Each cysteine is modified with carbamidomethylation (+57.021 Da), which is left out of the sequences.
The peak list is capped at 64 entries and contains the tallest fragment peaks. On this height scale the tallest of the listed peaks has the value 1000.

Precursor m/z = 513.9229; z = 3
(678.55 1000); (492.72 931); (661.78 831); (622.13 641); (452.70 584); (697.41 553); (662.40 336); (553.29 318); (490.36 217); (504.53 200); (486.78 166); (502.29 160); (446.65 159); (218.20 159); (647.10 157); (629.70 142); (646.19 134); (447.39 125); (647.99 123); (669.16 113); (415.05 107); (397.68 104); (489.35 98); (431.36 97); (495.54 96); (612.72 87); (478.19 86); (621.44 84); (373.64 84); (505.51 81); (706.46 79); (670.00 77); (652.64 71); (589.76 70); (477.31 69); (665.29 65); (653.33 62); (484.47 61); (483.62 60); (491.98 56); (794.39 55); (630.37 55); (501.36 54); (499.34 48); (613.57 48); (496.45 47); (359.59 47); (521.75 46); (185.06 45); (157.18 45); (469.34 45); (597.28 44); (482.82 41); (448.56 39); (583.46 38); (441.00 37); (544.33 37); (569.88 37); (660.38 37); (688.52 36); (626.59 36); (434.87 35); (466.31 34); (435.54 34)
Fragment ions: 218.20: y2+, 647.10: y5+, 794.39: y6+, 397.68: y6++, 553.29: y9++, 622.13: y10++, 415.05: y10+++, 678.55: y11++, 452.70: y11+++, 490.36: y12+++, 185.06: b2+, 373.64: b7++, 447.39: b8++, 597.28: b10++, 661.78: b11++, 697.41: b12++, 612.72: y10-H2O++, 157.18: a2+
Putative IDs: {"ALLHSSHM(ox)YHEAK": 0.99}
Calculated mass: 1538.7300 Da | Explained intensity: 53% | Bond coverage: 9 of 12 | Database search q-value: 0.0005 | Measured neutral mass: 1538.747 Da

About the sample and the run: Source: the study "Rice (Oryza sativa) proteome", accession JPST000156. The analysed material came from Oryza sativa. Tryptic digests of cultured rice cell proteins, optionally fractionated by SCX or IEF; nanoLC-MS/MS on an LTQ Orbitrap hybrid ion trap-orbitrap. The sample: material: undifferentiated cultured cells; extract: tryptic digest; fraction: IEF fraction 5. The proteins had been digested by trypsin. The mass spectrometer used for acquisition was LTQ Orbitrap. Expect fragment mass errors of up to 0.5 m/z.